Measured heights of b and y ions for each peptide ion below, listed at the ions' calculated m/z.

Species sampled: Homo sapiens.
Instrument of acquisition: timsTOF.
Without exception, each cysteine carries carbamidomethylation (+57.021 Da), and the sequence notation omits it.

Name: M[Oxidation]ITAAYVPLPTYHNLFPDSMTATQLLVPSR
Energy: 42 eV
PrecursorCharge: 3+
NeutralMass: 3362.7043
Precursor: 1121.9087
mzs: [1466.257, 1299.673, 976.517, 924.971, 831.930, 766.380, 667.312, 504.249, 359.204, 261.127]
intensities: [6967, 8485, 7270, 4948, 7475, 5253, 2827, 9999, 6664, 4748]
label: ["y_26^2", "y_23^2", "b_9", "b_16^2", "y_15^2", "b_7", "b_6", "b_5", "y_3", "b_2"]

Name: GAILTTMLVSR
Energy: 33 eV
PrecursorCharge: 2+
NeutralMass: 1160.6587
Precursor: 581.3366
mzs: [1033.607, 920.523, 807.439, 706.392, 605.344, 557.329, 474.303, 456.282, 361.219, 355.234, 262.151, 242.150]
intensities: [1383, 4213, 9999, 3679, 3208, 1604, 881, 2452, 1698, 2326, 1604, 1604]
label: ["y_9", "y_8", "y_7", "y_6", "y_5", "b_6", "y_4", "b_5", "y_3", "b_4", "y_2", "b_3"]

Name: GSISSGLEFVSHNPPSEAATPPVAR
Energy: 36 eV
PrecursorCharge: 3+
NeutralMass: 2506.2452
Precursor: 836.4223
mzs: [1412.680, 1315.628, 1201.585, 1192.632, 1125.561, 1082.045, 1082.021, 1038.529, 984.969, 953.476, 934.445, 898.926, 888.955, 782.452, 765.887, 731.357, 722.371, 711.415, 706.844, 658.318, 653.841, 640.378, 602.314, 596.820, 548.293, 539.330, 489.230, 432.209, 345.177, 258.145]
intensities: [827, 3459, 1954, 6991, 6542, 4060, 8271, 4284, 7216, 1504, 5039, 7817, 9999, 5185, 3156, 6464, 5414, 3459, 5639, 5263, 4360, 7216, 4736, 4360, 7670, 4060, 752, 4812, 4587, 5639]
label: ["b_14", "b_13", "b_12", "y_12", "y_22^2", "y_21^2", "b_22^2", "y_20^2", "b_20^2", "y_18^2", "b_19^2", "b_18^2", "y_17^2", "y_8", "y_15^2", "b_8", "y_14^2", "y_7", "b_14^2", "b_13^2", "y_13^2", "y_6", "b_7", "y_12^2", "y_11^2", "y_5", "b_6", "b_5", "b_4", "b_3"]

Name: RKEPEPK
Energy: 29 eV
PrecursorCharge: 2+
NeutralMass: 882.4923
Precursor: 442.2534
mzs: [737.394, 640.341, 599.304, 511.299, 470.261, 414.246, 373.208, 285.203, 244.166]
intensities: [1131, 9999, 1432, 2724, 4018, 2817, 1293, 3117, 2956]
label: ["b_6", "b_5", "y_5", "b_4", "y_4", "b_3", "y_3", "b_2", "y_2"]

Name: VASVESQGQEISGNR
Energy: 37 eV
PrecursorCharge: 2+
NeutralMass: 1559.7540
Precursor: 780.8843
mzs: [1204.555, 1128.553, 1075.513, 886.427, 860.422, 803.401, 701.346, 675.342, 573.288, 546.299, 486.256, 433.215, 357.213]
intensities: [4062, 7655, 8905, 6874, 9062, 1406, 6406, 8905, 3125, 5937, 9999, 9374, 1406]
label: ["y_11", "b_11", "y_10", "b_9", "y_8", "y_7", "b_7", "y_6", "b_6", "y_5", "b_5", "y_4", "b_4"]

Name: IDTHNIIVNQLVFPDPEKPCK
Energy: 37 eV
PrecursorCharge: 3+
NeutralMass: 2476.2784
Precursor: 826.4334
mzs: [1360.758, 1261.690, 1216.603, 1148.606, 1117.535, 1020.547, 1006.038, 973.505, 970.466, 906.504, 892.474, 873.413, 835.932, 807.436, 786.398, 758.387, 694.352, 680.883, 665.347, 661.334, 631.349, 608.805, 581.268, 574.807, 559.271, 532.291, 510.777, 485.737, 467.225, 404.222, 404.196, 379.697]
intensities: [2053, 1932, 1305, 1691, 1183, 942, 1160, 1643, 3549, 676, 1666, 1014, 1981, 2125, 2585, 4033, 1957, 1473, 1883, 2295, 4880, 2971, 1691, 9999, 3188, 1498, 1883, 6303, 1449, 217, 4106, 2029]
label: ["b_12", "b_11", "y_10", "b_10", "y_9", "b_9", "y_17^2", "b_17^2", "y_8", "b_8", "y_15^2", "y_7", "y_14^2", "b_7", "y_13^2", "y_6", "b_6", "b_12^2", "y_11^2", "y_5", "b_11^2", "y_10^2", "b_5", "b_10^2", "y_9^2", "y_4", "b_9^2", "y_8^2", "b_4", "b_7^2", "y_3", "y_6^2"]

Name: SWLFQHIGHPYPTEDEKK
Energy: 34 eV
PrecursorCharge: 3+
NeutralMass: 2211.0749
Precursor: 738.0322
mzs: [1106.553, 1106.536, 1033.492, 1009.484, 969.989, 969.444, 913.447, 912.473, 846.420, 839.913, 683.838, 553.772, 404.250, 387.203, 274.119]
intensities: [885, 6108, 7875, 3982, 6108, 8847, 3806, 1947, 8495, 6108, 9999, 4069, 5400, 7343, 7963]
label: ["b_9", "y_9", "b_17^2", "y_8", "y_16^2", "b_16^2", "y_15^2", "b_7", "y_7", "y_14^2", "b_11^2", "y_9^2", "y_3", "b_3", "b_2"]

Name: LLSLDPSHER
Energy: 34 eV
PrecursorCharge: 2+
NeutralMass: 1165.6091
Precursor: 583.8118
mzs: [1053.532, 940.448, 853.416, 740.332, 625.305, 528.253, 314.207]
intensities: [2456, 4868, 3332, 4211, 9999, 3376, 4255]
label: ["y_9", "y_8", "y_7", "y_6", "y_5", "y_4", "b_3"]

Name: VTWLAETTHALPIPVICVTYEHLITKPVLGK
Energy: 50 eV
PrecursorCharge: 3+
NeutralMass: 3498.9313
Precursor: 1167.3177
mzs: [1223.642, 1034.087, 968.650, 801.414, 799.469, 571.324, 513.340, 317.218]
intensities: [1774, 9999, 2580, 3872, 3708, 1612, 6855, 4758]
label: ["b_11", "y_18^2", "y_9", "b_7", "y_14^2", "b_5", "y_5", "y_3"]